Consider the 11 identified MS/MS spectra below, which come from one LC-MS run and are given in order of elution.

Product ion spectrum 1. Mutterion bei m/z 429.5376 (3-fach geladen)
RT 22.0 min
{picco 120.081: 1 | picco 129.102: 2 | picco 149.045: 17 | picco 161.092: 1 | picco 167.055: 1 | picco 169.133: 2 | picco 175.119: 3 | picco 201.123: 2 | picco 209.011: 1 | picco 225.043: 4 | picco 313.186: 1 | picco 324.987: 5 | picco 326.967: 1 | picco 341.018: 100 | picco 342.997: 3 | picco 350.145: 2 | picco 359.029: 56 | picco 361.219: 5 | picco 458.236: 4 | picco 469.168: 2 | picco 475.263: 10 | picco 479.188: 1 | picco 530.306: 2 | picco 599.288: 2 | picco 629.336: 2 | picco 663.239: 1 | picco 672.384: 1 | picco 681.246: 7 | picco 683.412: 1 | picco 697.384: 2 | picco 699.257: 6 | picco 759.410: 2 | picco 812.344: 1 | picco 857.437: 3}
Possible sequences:
#1 ETHESDINSVR (prob. 90%)
Share of listed intensity explained: 15%
Matched peaks: 175.119 y1 | 350.145 b3-H2O | 361.219 y3 | 458.236 y4-NH3 | 475.263 y4 | 479.188 b4-H2O | 681.246 b6-H2O | 699.257 b6 | 812.344 b7

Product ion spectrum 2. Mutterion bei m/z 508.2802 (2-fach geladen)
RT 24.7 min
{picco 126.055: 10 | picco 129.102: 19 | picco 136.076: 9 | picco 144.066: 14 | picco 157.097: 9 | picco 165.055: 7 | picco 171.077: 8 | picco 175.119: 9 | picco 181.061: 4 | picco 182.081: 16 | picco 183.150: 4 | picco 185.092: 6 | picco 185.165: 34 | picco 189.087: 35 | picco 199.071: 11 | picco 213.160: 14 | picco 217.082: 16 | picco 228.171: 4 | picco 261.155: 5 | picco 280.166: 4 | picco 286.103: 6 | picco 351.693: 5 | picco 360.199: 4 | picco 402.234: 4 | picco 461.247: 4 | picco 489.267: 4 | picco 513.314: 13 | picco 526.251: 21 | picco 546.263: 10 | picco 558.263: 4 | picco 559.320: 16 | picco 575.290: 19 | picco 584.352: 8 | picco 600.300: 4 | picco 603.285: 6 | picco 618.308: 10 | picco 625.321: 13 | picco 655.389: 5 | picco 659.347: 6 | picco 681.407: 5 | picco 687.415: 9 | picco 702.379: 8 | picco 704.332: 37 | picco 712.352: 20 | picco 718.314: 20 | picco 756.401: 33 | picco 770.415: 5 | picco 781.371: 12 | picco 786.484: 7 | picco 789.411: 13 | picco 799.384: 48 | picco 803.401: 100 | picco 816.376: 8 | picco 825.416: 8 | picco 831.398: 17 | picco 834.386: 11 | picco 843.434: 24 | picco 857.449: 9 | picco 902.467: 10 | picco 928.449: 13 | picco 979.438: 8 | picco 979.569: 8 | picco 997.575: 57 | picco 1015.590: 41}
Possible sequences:
#1 LVVENSAQR (prob. 99%)
Share of listed intensity explained: 26%
Matched peaks: 175.119 y1 | 185.165 a2 | 213.160 b2 | 461.247 y4 | 558.263 y5-NH3 | 575.290 y5 | 625.321 b6-NH3 | 704.332 y6 | 803.401 y7 | 902.467 y8

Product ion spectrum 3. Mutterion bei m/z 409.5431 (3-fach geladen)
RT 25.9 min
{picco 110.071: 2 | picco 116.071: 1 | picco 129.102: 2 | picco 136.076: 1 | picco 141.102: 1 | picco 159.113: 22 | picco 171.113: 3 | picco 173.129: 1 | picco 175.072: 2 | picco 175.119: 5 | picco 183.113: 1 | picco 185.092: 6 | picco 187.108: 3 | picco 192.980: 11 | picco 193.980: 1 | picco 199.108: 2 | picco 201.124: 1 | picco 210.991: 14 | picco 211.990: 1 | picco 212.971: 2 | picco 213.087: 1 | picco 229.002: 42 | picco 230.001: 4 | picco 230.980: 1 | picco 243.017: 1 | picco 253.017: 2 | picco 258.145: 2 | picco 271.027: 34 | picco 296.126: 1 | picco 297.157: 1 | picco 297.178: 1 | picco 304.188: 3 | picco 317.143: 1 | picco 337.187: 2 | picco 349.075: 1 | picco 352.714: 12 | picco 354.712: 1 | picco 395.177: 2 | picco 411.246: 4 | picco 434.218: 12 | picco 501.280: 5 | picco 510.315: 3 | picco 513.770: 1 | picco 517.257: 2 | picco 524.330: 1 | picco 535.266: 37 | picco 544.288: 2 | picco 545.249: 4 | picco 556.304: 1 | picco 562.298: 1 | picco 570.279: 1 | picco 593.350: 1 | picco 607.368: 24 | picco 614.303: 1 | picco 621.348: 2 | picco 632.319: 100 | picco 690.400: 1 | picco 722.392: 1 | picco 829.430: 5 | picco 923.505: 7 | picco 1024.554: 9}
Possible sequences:
#1 DSTSQTIYRR (prob. 90%)
Share of listed intensity explained: 13%
Matched peaks: 136.076 Y immonium | 175.072 a2 | 175.119 y1 | 304.188 y4^2+ | 354.712 y5^2+ | 607.368 y4 | 690.400 y5-H2O | 923.505 y7 | 1024.554 y8

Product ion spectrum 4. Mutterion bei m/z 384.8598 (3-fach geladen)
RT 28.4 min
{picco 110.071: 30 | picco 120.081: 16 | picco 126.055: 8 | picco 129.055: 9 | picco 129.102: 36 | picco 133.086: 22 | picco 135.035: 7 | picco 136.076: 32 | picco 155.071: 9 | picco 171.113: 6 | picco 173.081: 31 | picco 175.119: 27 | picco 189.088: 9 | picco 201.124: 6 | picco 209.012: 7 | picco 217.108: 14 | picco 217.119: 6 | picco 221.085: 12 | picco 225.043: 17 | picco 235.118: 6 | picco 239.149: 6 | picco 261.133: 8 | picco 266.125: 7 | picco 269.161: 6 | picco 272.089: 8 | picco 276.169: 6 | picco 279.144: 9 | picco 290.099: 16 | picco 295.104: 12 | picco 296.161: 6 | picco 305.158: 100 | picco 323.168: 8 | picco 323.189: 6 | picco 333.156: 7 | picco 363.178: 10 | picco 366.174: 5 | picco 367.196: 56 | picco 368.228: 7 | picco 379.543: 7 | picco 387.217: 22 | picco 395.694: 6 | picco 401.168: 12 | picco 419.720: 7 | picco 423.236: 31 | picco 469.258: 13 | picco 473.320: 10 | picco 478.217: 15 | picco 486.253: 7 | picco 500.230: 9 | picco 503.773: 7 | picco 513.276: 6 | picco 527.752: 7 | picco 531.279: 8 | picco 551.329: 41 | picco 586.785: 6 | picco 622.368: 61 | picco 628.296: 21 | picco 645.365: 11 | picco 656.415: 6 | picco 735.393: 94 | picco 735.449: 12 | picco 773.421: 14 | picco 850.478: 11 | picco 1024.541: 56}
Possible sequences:
#1 DTYGAGDGLKR (prob. 90%)
Share of listed intensity explained: 12%
Matched peaks: 136.076 Y immonium | 175.119 y1 | 189.088 a2 | 323.189 y6^2+ | 387.217 y8^2+ | 473.320 y4 | 645.365 y6 | 773.421 y8

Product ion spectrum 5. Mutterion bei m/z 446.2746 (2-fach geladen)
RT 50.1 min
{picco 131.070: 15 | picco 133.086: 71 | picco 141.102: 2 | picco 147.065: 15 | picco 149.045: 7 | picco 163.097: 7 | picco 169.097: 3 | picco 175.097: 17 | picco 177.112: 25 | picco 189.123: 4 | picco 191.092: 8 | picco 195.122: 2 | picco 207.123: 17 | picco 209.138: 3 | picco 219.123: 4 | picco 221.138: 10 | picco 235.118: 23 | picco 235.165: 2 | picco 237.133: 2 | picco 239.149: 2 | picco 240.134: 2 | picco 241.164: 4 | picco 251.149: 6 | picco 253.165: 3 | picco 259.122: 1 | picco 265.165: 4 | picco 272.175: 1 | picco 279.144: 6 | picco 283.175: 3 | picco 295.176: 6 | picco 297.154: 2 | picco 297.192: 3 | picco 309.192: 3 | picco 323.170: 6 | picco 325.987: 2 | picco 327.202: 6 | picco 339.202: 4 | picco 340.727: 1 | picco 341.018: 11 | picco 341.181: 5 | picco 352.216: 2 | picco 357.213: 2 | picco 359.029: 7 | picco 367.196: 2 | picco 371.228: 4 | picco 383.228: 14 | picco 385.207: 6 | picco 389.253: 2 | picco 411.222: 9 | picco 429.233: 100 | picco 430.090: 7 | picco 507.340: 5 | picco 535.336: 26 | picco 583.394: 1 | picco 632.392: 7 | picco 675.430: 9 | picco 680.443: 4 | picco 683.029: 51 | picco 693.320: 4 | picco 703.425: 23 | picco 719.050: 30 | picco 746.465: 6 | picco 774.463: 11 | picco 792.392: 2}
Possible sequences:
#1 RPAPLPAAV (prob. 90%)
Share of listed intensity explained: 15%
Matched peaks: 189.123 y2 | 237.133 b2-NH3 | 339.202 y4-H2O | 352.216 b7^2+ | 357.213 y4 | 507.340 a5 | 535.336 b5 | 632.392 b6 | 675.430 a7 | 703.425 b7 | 746.465 a8 | 774.463 b8

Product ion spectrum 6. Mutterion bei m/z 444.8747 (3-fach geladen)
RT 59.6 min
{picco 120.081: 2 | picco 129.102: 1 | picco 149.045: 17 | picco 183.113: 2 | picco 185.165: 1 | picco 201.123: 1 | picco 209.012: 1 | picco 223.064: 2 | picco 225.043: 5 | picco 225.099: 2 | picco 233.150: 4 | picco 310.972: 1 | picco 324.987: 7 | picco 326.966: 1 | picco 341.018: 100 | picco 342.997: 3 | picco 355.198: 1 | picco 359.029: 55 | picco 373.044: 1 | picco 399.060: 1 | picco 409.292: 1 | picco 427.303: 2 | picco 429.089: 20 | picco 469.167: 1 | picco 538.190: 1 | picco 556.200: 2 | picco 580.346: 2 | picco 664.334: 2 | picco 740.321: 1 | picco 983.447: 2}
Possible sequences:
#1 SHDESIAKDMSL (prob. 90%)
Share of listed intensity explained: 5%
Matched peaks: 201.123 y2-H2O | 225.099 b2 | 469.167 b4 | 538.190 b5-H2O | 556.200 b5 | 664.334 y6 | 740.321 b7 | 983.447 b9

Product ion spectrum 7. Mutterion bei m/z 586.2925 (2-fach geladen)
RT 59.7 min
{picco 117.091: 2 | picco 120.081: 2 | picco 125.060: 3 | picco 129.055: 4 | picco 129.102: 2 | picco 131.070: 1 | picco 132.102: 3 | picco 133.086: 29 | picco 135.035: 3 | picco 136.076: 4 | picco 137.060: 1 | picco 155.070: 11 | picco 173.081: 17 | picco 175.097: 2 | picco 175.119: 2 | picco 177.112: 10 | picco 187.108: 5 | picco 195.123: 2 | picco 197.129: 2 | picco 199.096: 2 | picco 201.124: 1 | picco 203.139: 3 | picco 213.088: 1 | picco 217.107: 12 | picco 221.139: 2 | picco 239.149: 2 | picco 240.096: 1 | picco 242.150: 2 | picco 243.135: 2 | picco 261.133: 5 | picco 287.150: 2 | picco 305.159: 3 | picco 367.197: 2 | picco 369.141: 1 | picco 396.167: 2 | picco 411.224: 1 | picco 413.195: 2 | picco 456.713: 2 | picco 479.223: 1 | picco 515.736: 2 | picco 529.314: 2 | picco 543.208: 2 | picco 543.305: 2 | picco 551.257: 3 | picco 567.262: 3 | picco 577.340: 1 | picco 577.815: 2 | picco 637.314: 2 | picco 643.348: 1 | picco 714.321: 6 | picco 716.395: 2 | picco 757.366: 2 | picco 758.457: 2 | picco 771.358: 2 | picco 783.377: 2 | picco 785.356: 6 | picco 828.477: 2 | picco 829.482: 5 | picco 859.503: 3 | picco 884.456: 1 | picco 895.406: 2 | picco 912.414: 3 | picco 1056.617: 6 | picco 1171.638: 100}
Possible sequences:
#1 QHFIQEEQI (prob. 90%)
Share of listed intensity explained: 7%
Matched peaks: 120.081 F immonium | 132.102 y1 | 242.150 y2-H2O | 243.135 y2-NH3 | 396.167 b3-NH3 | 413.195 b3 | 456.713 b7^2+ | 637.314 b5-NH3 | 783.377 b6 | 895.406 b7-NH3 | 912.414 b7

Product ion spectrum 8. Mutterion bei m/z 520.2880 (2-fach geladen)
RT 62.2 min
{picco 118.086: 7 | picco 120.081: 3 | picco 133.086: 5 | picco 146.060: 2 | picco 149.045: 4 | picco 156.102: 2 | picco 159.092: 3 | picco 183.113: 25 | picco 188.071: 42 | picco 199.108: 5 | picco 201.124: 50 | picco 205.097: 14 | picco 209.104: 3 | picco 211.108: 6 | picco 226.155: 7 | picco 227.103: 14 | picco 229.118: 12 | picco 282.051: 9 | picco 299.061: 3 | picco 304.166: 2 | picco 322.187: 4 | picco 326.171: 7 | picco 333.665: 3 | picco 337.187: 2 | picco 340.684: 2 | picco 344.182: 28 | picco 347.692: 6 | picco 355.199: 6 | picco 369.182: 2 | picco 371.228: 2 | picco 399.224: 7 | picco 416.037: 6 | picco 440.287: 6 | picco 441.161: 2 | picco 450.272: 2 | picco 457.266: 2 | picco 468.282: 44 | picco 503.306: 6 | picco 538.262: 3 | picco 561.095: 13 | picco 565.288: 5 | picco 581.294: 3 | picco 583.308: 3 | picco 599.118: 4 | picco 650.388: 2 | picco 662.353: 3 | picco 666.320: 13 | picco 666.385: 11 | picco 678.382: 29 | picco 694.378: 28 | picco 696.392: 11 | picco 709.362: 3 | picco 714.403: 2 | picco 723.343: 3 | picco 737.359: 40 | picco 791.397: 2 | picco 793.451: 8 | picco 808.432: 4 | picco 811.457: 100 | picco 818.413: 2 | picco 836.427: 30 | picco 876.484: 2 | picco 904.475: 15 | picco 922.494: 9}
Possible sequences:
#1 EVPKEIPEV (prob. 99%)
Share of listed intensity explained: 56%
Matched peaks: 118.086 y1 | 199.108 PE-CO internal | 201.124 a2 | 211.108 b2-H2O | 226.155 PK internal | 227.103 PE internal | 229.118 b2 | 326.171 b3 | 337.187 PKE-H2O internal | 344.182 y3 | 355.199 PKE internal | 371.228 KEI internal | 457.266 y4 | 468.282 PKEI internal | 583.308 b5 | 678.382 b6-H2O | 694.378 PKEIPE internal | 696.392 b6 | 714.403 y6 | 793.451 b7 | 811.457 y7 | 904.475 b8-H2O | 922.494 b8
Further peaks fit a co-eluting peptide: AHISEQAVW, 2+, precursor 520.76. Ions: 205.097 y1 | 209.104 b2 | 304.166 y2 | 322.187 b3 | 538.262 b5 | 666.320 b6 | 737.359 b7 | 836.427 b8

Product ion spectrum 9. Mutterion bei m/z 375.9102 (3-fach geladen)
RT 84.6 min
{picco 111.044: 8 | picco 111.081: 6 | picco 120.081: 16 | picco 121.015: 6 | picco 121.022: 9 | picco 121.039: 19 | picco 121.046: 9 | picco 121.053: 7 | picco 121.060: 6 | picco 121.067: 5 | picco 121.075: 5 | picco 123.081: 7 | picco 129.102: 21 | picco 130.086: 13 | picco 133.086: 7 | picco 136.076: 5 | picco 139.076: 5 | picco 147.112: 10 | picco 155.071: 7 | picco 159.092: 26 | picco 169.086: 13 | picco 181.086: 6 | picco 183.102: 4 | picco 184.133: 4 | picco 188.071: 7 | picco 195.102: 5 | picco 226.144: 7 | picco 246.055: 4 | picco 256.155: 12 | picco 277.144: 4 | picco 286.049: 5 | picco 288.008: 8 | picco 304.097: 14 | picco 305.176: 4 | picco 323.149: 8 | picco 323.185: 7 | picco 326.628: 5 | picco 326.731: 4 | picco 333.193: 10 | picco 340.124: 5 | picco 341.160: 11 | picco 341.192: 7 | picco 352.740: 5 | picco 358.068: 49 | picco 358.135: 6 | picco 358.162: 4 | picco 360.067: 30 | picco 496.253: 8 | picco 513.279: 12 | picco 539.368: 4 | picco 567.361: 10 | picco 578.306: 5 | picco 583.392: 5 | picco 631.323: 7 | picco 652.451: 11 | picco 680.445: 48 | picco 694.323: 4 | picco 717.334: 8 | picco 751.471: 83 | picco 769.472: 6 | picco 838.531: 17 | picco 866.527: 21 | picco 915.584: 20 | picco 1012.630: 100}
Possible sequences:
#1 LPSRILLWK (prob. 99%)
Share of listed intensity explained: 35%
Matched peaks: 129.102 y1-H2O | 130.086 y1-NH3 | 147.112 y1 | 159.092 W immonium | 323.185 PSR-H2O internal | 333.193 y2 | 341.192 PSR internal | 539.368 a5 | 567.361 b5 | 652.451 a6 | 680.445 b6 | 915.584 y7 | 1012.630 y8

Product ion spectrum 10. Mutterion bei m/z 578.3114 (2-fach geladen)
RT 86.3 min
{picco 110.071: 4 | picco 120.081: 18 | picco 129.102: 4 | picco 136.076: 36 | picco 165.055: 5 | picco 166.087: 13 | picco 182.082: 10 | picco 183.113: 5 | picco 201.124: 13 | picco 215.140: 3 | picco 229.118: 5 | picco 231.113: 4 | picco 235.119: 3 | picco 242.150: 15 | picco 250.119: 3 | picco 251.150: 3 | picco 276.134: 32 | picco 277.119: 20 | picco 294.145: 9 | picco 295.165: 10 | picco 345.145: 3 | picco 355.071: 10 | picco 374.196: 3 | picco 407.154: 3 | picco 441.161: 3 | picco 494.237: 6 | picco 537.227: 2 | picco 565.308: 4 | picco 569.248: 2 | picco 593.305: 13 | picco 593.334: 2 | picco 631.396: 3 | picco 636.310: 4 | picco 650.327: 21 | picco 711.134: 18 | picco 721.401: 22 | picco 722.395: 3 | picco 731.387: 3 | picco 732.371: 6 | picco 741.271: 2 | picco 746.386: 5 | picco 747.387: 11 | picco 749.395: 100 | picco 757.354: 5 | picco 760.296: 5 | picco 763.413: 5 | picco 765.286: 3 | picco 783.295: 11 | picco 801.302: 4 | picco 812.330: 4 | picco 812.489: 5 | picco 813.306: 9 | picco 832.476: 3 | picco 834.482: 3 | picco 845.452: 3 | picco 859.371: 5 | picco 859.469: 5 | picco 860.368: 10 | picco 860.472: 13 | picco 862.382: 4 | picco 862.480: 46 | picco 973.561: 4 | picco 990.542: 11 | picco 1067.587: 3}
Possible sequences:
#1 LHDQVGVIQF (prob. 99%)
Share of listed intensity explained: 56%
Matched peaks: 110.071 H immonium | 120.081 F immonium | 166.087 y1 | 242.150 IQ internal | 251.150 b2 | 276.134 y2-H2O | 277.119 y2-NH3 | 294.145 y2 | 494.237 b4 | 565.308 a5 | 593.305 b5 | 650.327 b6 | 721.401 a7 | 731.387 b7-H2O | 732.371 b7-NH3 | 749.395 b7 | 834.482 a8 | 845.452 b8-NH3 | 862.480 b8 | 990.542 b9

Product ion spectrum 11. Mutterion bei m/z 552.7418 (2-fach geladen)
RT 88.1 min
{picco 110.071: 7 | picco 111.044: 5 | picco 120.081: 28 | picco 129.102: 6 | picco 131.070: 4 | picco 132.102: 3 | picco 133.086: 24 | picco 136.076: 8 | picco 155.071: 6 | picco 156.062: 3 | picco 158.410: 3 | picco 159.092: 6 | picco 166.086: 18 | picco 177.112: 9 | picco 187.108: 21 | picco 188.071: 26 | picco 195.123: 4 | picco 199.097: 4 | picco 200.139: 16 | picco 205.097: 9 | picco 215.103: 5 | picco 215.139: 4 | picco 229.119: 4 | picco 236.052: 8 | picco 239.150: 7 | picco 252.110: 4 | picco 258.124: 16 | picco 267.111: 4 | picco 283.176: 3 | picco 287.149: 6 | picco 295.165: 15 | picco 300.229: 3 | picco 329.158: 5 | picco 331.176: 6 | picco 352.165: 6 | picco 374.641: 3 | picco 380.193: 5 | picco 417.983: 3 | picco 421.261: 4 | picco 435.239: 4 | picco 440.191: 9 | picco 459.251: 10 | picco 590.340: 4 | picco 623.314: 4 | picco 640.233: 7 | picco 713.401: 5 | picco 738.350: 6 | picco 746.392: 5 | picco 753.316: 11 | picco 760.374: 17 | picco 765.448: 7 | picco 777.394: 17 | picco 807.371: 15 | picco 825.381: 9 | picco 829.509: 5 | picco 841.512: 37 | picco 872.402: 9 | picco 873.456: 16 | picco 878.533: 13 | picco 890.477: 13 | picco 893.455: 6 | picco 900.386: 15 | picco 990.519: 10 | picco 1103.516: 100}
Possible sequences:
#1 NHEGSDLFW (prob. 90%)
Share of listed intensity explained: 14%
Matched peaks: 110.071 H immonium | 120.081 F immonium | 159.092 W immonium | 205.097 y1 | 252.110 b2 | 352.165 y2 | 640.233 b6 | 753.316 b7 | 900.386 b8

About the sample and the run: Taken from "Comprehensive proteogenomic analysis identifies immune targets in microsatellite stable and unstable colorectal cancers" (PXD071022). The sample material stems from Homo sapiens. The sample: material: primary tumor tissue (colon); clinical group: colorectal adenocarcinoma; extract: HLA class I peptides (W6/32 immunoprecipitation). Note that the peptides were measured with no protease digestion. The instrument in this experiment was Orbitrap Ascend.